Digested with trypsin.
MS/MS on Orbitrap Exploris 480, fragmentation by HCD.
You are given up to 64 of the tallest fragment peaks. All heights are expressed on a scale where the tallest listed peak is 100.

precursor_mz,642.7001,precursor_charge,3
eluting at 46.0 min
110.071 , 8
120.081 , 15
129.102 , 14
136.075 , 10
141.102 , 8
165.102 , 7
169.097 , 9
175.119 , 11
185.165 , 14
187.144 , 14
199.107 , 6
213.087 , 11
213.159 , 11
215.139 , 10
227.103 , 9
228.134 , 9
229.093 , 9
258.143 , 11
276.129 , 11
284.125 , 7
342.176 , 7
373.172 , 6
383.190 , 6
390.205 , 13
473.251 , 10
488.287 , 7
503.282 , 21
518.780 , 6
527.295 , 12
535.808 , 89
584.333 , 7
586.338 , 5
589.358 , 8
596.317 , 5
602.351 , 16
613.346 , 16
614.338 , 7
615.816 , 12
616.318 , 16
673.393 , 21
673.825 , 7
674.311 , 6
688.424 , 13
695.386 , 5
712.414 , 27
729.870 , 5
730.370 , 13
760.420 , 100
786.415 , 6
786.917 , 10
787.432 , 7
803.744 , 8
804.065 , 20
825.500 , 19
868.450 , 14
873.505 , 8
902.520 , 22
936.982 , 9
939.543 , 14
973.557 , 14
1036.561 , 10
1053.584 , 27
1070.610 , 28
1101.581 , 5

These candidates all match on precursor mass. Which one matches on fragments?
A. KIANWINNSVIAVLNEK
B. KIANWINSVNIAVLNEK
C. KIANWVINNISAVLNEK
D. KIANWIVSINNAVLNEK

Select C (KIANWVINNISAVLNEK). Matched b and y fragment ions: 6 for A, 6 for B, 12 for C and 9 for D.

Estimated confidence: 0.99
Assigned peaks: 503.282 = y4 | 602.351 = y5 | 673.393 = y6 | 760.420 = y7 | 873.505 = y8 | 1101.581 = y10 | 613.346 = b5 | 712.414 = b6 | 825.500 = b7 | 939.543 = b8 | 1053.584 = b9 | 527.295 = b9^2 | 129.102 = y1-18 | 258.143 = y2-18 | 373.172 = y3-17 | 596.317 = b5-17 | 695.386 = b6-17 | 1036.561 = b9-17 | 518.780 = b9-17^2 | 342.176 = internal INN
Further peaks fit a co-eluting peptide: LTPADVVSILEK (2+), giving 215.139 = b2 | 589.358 = y5 | 688.424 = y6 | 902.520 = y8 | 973.557 = y9 | 1070.610 = y10